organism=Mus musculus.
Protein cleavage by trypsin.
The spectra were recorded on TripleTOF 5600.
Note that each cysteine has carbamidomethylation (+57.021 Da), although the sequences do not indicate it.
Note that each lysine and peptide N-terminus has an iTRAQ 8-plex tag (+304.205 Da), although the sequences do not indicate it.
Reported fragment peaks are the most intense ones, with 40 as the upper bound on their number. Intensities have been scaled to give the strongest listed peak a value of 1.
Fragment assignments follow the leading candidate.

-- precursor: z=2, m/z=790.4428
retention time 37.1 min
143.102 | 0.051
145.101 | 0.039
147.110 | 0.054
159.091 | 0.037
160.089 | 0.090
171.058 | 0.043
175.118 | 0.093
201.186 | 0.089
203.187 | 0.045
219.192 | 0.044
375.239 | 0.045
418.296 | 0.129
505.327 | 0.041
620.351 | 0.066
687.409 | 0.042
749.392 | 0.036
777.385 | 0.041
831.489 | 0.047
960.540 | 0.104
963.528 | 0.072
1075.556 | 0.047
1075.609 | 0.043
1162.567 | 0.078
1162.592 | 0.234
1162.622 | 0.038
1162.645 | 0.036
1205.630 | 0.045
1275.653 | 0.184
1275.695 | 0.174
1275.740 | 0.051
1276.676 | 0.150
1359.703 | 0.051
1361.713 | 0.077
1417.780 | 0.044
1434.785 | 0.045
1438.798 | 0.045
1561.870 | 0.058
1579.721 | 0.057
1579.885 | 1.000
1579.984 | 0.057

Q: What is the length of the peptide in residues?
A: The peptide is 11 residues long.

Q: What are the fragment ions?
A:
175.118 y1
375.239 y3
831.489 y7
960.540 y8
1075.556 y9
1162.592 y10
418.296 b1
505.327 b2
620.351 b3
749.392 b4
963.528 b6
1579.885 p

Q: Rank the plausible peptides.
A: LSDETLLEISR
Match probability: 99%

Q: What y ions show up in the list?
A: y1, y3, y7, y8, y9 and y10.